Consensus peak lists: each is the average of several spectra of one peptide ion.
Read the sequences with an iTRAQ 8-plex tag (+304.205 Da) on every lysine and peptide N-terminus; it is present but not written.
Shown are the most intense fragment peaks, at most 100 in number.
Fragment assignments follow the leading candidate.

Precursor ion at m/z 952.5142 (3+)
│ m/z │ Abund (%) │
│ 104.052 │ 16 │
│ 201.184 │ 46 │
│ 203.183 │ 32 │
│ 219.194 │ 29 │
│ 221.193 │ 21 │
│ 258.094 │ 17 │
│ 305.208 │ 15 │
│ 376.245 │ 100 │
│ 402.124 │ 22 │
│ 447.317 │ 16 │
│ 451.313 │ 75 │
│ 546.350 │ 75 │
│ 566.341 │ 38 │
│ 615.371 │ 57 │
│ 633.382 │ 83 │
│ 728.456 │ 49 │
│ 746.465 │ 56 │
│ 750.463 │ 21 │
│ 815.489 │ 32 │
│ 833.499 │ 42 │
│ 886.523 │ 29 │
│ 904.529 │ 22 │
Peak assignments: 451.313 (y(1)); 566.341 (y(2)); 750.463 (y(4)); 376.245 (b(1)); 546.350 (b(3)); 633.382 (b(4)); 746.465 (b(5)); 833.499 (b(6)); 904.529 (b(7)); 615.371 (b(4)-H2O); 728.456 (b(5)-H2O); 815.489 (b(6)-H2O); 886.523 (b(7)-H2O); 447.317 (a(2)); 402.124 (internal GNDD); 104.052 (M immonium); 305.208 (tag ion)
Peptide: AVASISAGNDDLIGSMIADAIDK, 90%
Modified residues: only the fixed ones
Monoisotopic mass: 2854.5207 Da
Share of listed intensity explained: 84%
Organism: Arabidopsis thaliana
Order not shown by the fragments: V2-A3, G8-D19, A20-I21

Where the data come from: Species sampled: Arabidopsis thaliana. How were the ions fragmented? By HCD.